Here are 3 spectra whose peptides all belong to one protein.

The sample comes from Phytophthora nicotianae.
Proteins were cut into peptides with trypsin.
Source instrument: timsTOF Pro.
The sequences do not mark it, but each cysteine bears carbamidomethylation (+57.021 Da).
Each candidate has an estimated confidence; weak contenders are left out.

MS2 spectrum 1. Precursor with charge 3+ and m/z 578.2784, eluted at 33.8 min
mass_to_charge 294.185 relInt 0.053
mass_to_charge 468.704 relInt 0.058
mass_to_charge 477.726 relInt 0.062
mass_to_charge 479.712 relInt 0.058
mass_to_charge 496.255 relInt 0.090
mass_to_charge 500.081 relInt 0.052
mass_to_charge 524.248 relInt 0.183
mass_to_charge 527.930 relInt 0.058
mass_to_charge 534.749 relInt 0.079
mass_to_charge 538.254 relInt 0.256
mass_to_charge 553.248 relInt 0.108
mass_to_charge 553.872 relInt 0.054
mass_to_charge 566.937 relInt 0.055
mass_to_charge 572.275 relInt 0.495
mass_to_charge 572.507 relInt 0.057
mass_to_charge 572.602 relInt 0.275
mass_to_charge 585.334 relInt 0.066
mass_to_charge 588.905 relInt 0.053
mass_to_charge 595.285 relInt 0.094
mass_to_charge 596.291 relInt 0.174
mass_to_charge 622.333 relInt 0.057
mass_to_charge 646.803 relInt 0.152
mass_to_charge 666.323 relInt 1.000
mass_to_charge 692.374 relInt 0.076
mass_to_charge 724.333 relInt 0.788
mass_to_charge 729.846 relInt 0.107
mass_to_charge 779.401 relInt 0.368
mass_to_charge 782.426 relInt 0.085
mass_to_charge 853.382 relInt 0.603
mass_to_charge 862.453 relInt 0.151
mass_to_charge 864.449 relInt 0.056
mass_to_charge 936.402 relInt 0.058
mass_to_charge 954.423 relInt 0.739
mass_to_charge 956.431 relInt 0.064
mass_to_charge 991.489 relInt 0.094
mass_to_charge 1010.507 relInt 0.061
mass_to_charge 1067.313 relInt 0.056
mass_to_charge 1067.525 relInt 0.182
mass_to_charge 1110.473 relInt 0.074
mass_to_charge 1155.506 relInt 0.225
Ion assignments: 294.19 [y2+] | 538.25 [y4+] | 724.33 [y5+] | 853.38 [y6+] | 954.42 [y7+] | 524.25 [b5+] | 595.29 [b6+] | 666.32 [b7+] | 779.40 [b8+] | 468.70 [y7-H2O++] | 596.29 [y10-H2O++] | 862.45 [b9-H2O+] | 991.49 [b10-H2O+] | 646.80 [b12-H2O++] | 496.26 [a5+] | 572.28 [precursor-H2O+++] | 572.60 [precursor-NH3+++]
Proposed sequence: DSHAIAALTEWDEFK
Confidence: 99%

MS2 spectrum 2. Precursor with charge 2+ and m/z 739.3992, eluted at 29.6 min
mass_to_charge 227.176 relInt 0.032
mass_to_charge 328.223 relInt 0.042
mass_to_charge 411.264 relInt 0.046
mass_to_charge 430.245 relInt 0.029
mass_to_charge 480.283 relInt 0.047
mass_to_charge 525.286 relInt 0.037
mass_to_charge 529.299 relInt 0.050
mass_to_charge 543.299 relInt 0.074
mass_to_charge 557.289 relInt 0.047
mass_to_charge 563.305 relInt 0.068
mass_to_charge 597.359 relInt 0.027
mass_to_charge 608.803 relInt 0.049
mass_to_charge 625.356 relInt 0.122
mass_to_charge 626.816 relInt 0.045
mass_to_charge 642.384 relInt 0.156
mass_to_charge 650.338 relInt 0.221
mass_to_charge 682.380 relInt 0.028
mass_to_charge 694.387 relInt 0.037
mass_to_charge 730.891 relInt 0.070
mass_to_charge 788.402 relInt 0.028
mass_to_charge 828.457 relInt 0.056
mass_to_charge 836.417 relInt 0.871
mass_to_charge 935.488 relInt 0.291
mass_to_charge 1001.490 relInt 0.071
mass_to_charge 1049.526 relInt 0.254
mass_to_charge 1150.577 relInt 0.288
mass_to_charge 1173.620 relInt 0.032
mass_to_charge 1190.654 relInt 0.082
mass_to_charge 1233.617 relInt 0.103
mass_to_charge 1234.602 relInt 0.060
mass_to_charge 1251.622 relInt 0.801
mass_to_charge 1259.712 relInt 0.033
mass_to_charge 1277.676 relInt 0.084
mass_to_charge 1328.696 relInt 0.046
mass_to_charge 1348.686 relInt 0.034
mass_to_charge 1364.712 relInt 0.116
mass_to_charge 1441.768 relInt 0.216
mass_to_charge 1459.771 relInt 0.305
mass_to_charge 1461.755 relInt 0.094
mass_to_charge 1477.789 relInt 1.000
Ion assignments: 563.31 [y5+] | 650.34 [y6+] | 836.42 [y7+] | 935.49 [y8+] | 1049.53 [y9+] | 1150.58 [y10+] | 1251.62 [y11+] | 1364.71 [y12+] | 227.18 [b2+] | 328.22 [b3+] | 642.38 [b6+] | 828.46 [b7+] | 1233.62 [y11-H2O+] | 1234.60 [y11-NH3+] | 411.26 [b4-H2O+] | 625.36 [b6-NH3+] | 730.89 [precursor-NH3++] | 1477.79 [precursor+]
Proposed sequence: IITTNVWSSELSK
Confidence: 99%

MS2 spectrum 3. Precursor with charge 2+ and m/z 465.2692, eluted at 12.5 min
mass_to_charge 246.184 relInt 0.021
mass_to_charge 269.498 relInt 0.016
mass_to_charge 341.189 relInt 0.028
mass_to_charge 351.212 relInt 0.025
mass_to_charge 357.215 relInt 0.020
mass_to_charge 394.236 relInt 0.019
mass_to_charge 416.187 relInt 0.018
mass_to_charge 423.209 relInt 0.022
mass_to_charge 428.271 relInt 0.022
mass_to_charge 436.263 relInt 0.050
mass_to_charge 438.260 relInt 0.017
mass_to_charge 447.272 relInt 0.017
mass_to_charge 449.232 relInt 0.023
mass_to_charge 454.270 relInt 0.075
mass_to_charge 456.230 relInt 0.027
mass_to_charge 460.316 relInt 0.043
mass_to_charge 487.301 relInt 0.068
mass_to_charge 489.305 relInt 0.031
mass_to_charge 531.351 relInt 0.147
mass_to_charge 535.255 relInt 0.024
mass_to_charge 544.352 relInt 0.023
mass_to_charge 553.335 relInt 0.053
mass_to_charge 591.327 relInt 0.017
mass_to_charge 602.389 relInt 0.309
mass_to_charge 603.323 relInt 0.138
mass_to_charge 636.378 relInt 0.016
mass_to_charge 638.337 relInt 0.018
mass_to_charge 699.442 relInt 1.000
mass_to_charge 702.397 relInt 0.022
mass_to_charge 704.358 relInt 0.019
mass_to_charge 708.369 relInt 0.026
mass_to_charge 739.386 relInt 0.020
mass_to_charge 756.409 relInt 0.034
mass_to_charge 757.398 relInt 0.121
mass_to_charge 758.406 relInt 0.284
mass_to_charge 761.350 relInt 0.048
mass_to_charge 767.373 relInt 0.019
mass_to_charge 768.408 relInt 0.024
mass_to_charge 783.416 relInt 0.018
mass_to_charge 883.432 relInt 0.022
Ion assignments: 246.18 [y2+] | 460.32 [y4+] | 531.35 [y5+] | 602.39 [y6+] | 699.44 [y7+] | 783.42 [b8+] | 357.22 [internal AATI] | 454.27 [internal PAATI] | 553.34 [internal PAATIV]
Proposed sequence: ETPAATIVK
Confidence: 99%

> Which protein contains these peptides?
UDP-glucose 6-dehydrogenase (AM587_10016301, W2JY69).

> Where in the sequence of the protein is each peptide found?
IITTNVWSSELSK (209-221), ETPAATIVK (348-356), DSHAIAALTEWDEFK (410-424).

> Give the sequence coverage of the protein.
37 of 475 amino acid residues (8%).